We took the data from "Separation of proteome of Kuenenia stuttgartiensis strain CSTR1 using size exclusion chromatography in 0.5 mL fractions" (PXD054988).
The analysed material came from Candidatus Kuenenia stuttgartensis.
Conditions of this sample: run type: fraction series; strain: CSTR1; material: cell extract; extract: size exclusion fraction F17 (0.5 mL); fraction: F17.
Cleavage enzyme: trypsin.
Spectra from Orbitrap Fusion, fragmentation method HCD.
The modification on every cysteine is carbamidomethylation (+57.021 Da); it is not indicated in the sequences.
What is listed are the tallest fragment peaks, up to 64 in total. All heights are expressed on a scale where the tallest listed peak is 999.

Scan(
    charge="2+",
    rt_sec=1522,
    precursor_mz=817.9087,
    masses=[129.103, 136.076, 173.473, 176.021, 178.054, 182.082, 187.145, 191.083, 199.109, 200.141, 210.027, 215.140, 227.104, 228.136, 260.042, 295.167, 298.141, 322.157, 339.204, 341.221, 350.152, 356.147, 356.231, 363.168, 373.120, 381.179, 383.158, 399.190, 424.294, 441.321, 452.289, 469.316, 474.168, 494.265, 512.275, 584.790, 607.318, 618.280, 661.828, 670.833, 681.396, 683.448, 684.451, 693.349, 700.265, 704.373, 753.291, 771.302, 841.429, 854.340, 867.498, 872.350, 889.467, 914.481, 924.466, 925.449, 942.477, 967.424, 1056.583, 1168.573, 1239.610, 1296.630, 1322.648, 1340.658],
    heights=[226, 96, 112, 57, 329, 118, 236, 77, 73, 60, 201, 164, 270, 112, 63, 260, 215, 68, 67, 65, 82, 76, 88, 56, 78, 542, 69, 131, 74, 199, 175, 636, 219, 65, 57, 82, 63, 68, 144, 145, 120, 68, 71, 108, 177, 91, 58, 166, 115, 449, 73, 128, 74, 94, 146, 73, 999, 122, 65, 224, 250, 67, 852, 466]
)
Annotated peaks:
182.082,y1
295.167,y2
693.349,y6
356.231,b3
469.316,b4
681.396,b6
841.429,b7
942.477,b8
1168.573,b10
584.790,b10^2
1239.610,b11
1340.658,b12
670.833,b12^2
339.204,b3-NH3
452.289,b4-NH3
924.466,b8-H2O
925.449,b8-NH3
1322.648,b12-H2O
661.828,b12-H2O^2
441.321,a4
914.481,a8
187.145,int(TI-CO)
199.109,int(TP)
200.141,int(IN-CO)
215.140,int(TI)
227.104,int(PE)
228.136,int(IN)
298.141,int(PEA)
341.221,int(INL)
373.120,int(PDC)
399.190,int(TPEA)
474.168,int(PDCT)
512.275,int(PEATI)
700.265,int(PDCTPE)
136.076,imm Y
Best candidate: KINLPDCTPEATIY, probability 99%
PTMs: only the fixed ones | Monoisotopic mass: 1633.8022 Da | Error: +0.4 ppm | Backbone bonds with an ion: 9 of 13 | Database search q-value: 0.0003 | Source protein: LL-diaminopimelate aminotransferase (dapC, Q1Q3U7) | Position in protein: 308-321 | Protein's organism: Kuenenia stuttgartiensis | Precursor neutral mass: 1633.803 Da | Residues the ladder does not order: K1-N3, P5-D6, P9-E10